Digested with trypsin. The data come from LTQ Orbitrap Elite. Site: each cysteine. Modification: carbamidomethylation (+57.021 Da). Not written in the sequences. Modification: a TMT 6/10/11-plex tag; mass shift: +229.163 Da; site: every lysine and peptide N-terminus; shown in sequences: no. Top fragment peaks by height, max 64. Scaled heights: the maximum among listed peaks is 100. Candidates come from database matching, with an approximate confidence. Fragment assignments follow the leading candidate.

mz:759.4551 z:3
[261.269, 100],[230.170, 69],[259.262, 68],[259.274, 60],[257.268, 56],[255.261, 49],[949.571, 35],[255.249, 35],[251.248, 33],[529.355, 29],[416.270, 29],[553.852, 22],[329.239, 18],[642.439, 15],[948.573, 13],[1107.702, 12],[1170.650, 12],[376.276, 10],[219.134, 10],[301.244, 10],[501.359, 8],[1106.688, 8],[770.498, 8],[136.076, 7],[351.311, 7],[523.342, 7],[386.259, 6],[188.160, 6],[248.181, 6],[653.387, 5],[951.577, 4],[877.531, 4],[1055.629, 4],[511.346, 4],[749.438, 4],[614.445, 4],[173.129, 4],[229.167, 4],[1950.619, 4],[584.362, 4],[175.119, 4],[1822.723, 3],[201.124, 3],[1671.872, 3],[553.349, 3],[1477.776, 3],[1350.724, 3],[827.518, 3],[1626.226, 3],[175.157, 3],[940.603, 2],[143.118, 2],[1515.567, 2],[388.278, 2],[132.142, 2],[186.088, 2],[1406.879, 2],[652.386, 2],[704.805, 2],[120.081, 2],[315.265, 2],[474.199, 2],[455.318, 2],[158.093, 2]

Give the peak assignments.
y(1): 376.276
y(2): 523.342
y(3): 652.386
y(5): 1106.688
y(5)++: 553.852
b(1): 329.239
b(2): 416.270
b(3): 529.355
b(4): 642.439
b(5): 770.498
b(6): 827.518
b(7): 940.603
b(8): 1055.629
b(9): 1170.650
b(3)-H2O: 511.346
a(1): 301.244
a(2): 388.278
a(3): 501.359
a(4): 614.445
internal PKE: 584.362
F immonium: 120.081
tag ion: 230.170

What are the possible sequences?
{"VSLIQGIDDPKEFK": 0.99}

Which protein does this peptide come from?
Protein disulfide isomerase family A, member 5 (MGAL_10B065086, A0A8B6DHP6), residues 25 to 38.